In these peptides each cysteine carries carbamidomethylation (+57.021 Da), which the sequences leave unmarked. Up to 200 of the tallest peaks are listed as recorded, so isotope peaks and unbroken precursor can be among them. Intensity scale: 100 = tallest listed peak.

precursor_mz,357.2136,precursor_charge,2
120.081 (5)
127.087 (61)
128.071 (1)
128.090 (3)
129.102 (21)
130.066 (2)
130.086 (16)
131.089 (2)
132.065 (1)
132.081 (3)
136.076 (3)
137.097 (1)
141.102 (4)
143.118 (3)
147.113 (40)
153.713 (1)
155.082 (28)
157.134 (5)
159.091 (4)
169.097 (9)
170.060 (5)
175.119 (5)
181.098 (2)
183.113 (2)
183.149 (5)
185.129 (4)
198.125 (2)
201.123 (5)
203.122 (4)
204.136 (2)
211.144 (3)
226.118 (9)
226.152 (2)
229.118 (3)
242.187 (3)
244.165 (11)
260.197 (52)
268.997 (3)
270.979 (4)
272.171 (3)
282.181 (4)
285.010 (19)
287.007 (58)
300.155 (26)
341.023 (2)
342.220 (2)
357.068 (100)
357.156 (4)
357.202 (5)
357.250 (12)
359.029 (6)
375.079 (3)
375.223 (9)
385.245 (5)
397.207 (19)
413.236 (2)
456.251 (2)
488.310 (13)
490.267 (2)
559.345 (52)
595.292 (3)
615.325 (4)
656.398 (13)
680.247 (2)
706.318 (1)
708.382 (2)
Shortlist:
1. GPALDIK (very high, 99%)
PTMs: none; Precursor mass error: +1.0 ppm; Cleavages seen: 6 of 6; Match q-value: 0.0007; Protein: Neuroblast differentiation-associated protein AHNAK (AHNAK, Q09666); Residues: 3250-3256; Order not fixed by the main ion series: none
What each peak is: a2 = 127.087, a2 isotope = 128.090, y1-H2O = 129.102, y1-NH3 = 130.086, y1-NH3 isotope = 131.089, PA-CO internal = 141.102, y1 = 147.113, b2 = 155.082, AL-CO internal = 157.134, PA internal = 169.097, AL internal = 185.129, a3 = 198.125, LD-CO internal = 201.123, b3 = 226.118, LD internal = 229.118, y2-H2O = 242.187, y2 = 260.197, PAL internal = 282.181, ALD internal = 300.155, y3 = 375.223, PALD internal = 397.207, y4 = 488.310, y5 = 559.345, y6 = 656.398

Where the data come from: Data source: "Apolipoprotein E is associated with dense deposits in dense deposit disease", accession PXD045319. The sample was taken from Homo sapiens. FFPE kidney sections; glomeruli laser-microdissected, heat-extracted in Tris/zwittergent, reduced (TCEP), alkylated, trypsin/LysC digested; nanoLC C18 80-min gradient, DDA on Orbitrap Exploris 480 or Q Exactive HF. Experimental condition: material: laser-microdissected glomeruli (FFPE kidney biopsy). The protein sample was treated with trypsin for digestion.